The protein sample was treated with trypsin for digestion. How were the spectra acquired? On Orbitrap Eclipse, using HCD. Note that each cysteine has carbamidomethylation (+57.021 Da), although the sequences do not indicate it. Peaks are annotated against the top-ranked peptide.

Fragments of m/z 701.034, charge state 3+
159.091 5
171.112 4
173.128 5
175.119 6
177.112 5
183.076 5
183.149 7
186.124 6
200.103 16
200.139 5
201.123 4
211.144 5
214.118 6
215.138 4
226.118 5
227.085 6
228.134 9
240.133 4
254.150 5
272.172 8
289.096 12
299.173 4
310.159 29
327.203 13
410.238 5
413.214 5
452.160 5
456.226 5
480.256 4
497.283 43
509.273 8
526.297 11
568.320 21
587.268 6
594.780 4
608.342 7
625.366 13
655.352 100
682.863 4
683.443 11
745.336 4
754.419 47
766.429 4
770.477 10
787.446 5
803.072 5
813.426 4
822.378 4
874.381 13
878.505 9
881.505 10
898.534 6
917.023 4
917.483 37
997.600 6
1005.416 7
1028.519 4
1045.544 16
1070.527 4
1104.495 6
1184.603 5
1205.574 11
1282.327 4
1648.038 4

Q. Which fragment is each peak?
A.
175.12,y1 +R
272.17,y2 +P
497.28,y4 +PQ
568.32,y5 +A
655.35,y6 +S
754.42,y7 +V
917.48,y8 +Y
1045.54,y9 +Q
1205.57,y10 +C
200.10,b2 +AQ
299.17,b3 +V
413.21,b4 +N
526.30,b5 +L
625.37,b6 +V
1184.60,b11
480.26,y4-NH3
1028.52,y9-NH3
594.78,y10-NH3++
183.08,b2-NH3
509.27,b5-NH3
608.34,b6-NH3
878.51,b9-H2O
186.12,internal VN-CO
200.14,internal QV-CO
214.12,internal VN
215.14,internal TI
226.12,internal PQ
228.13,internal QV
289.10,internal CQ
327.20,internal VNL
452.16,internal CQY

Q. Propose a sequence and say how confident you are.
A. AQVNLVGTICQYVSAPQPR, probability 0.99

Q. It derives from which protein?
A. GILT-like protein 1 (GILT1, Q95RA9), residues 199 to 217.

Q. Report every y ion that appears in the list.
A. y1, y2, y4, y5, y6, y7, y8, y9 and y10.